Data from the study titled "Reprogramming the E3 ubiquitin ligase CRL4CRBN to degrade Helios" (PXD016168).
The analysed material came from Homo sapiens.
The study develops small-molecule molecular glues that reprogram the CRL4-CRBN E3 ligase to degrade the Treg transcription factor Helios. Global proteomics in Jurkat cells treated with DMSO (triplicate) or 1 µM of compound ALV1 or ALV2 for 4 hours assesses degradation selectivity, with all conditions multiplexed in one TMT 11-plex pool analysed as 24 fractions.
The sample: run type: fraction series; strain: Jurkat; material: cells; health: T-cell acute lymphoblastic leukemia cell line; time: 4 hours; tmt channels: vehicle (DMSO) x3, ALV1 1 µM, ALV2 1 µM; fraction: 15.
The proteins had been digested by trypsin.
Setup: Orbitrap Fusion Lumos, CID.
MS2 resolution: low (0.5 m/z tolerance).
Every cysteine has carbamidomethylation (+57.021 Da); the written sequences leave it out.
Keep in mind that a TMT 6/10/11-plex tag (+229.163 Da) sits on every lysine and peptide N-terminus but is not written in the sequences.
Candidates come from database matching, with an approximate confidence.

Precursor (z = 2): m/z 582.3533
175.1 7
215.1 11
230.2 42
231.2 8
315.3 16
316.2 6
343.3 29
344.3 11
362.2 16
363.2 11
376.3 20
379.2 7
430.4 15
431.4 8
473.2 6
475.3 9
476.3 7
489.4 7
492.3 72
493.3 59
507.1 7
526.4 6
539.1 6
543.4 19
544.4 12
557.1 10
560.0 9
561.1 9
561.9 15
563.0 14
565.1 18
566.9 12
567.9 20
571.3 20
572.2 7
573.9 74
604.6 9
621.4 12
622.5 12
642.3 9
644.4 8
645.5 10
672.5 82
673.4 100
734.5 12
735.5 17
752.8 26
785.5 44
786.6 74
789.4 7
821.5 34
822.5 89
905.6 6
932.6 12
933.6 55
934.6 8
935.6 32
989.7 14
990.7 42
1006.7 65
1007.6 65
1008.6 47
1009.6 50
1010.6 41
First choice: LSLELFGR [0.99]
Molecular formula: C51[13C]4H91N12[15N]O14; Calculated mass: 1162.6913 Da; Precursor error: +0.6 ppm; Bond coverage: 7 of 7; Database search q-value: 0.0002; Neutral mass: 1162.692 Da
Labelled peaks: b4 = 672.5; y4 = 492.3; b5 = 785.5; y7 = 821.5; b1 = 343.3; b3 = 543.4; a1 = 315.3; y3-NH3 = 362.2; b2 = 430.4; b7 = 989.7; b6 = 932.6; y6 = 734.5; y5 = 621.4; y2-NH3 = 215.1; y4-NH3 = 475.3; a4 = 644.4; y1 = 175.1; y3 = 379.2; b3-NH3 = 526.4